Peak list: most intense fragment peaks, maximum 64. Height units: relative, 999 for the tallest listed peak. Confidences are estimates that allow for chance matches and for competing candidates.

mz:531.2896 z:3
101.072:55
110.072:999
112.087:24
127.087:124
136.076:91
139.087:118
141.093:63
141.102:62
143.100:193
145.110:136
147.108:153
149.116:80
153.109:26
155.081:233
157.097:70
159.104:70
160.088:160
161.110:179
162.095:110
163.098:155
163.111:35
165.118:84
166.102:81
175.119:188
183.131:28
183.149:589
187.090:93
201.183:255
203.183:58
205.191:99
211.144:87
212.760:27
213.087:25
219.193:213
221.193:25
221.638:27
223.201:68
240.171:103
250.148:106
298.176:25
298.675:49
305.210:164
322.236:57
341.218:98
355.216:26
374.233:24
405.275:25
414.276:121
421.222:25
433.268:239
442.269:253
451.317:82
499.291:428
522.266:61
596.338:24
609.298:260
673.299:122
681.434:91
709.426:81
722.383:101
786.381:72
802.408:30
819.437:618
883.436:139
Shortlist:
1. [iTRAQ8plex]-HGPIPLSTYM[Oxidation]R 0.99
Formula: C64[13C]7H114N19[15N]O19S | Precursor mass error: -1.6 ppm | Intensity explained: 48% | Bonds covered: 7 of 10 | From protein: Large ribosomal subunit protein eL21 (A0A3Q1FYU8) | Protein positions: 22-32 | Organism: Acanthochromis polyacanthus | Precursor neutral mass: 1590.847 Da | Order not fixed by the main ion series: S7-M10
Fragment assignments:
175.119,y1
673.299,y5
786.381,y6
883.436,y7
442.269,b1
221.638,b1++
499.291,b2
250.148,b2++
596.338,b3
298.675,b3++
709.426,b4
355.216,b4++
522.266,y4-CH4SO
609.298,y5-CH4SO
722.383,y6-CH4SO
819.437,y7-CH4SO
414.276,a1
681.434,a4
298.176,int PLS
110.072,imm H
112.087,imm R-NH3
136.076,imm Y
305.210,intact tag

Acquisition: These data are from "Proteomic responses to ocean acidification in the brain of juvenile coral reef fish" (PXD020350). The specimen is from Acanthochromis polyacanthus. The sample: material: whole brain; time: juvenile, 5 weeks old; extract: protein, tryptic peptides, SCX fractionated; mixed channels: control and elevated CO2 (short-term, long-term, inter-generational) for sensitive and tolerant parental phenotypes. Cleaved with trypsin. MS instrument: Q Exactive HF.